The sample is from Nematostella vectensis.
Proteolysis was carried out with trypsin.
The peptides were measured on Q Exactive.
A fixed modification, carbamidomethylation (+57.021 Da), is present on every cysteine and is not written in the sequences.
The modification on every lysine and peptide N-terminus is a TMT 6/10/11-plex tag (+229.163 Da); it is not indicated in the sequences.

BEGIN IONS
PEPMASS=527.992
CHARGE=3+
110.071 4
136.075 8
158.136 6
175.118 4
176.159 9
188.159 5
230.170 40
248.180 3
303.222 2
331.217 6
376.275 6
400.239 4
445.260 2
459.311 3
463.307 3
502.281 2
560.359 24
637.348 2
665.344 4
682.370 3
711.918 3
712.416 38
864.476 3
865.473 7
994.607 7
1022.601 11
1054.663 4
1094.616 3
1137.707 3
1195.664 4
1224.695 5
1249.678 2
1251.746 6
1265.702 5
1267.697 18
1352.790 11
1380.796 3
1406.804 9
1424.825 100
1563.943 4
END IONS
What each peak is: whole tag 230.170 | y3 560.359 | b5 1022.601 | Y immonium 136.075 | a5 994.607 | y7 1251.746 | y1 376.275 | b1 331.217 | b4 665.344 | y6 1137.707 | y4++ 459.311 | y2 463.307 | a1 303.222 | b3 502.281 | b2 445.260 | a4 637.348
Best match: TNGYKPSK 99%
Mods: only the fixed ones; Molecular formula: C63[13C]12H123N14[15N]3O19; Monoisotopic mass: 1580.9495 Da; Matched intensity: 34%; From protein: Amidase domain-containing protein (NEMVEDRAFT_v1g188563, A7SDJ7); Residues: 82-89; Protein's organism: Nematostella vectensis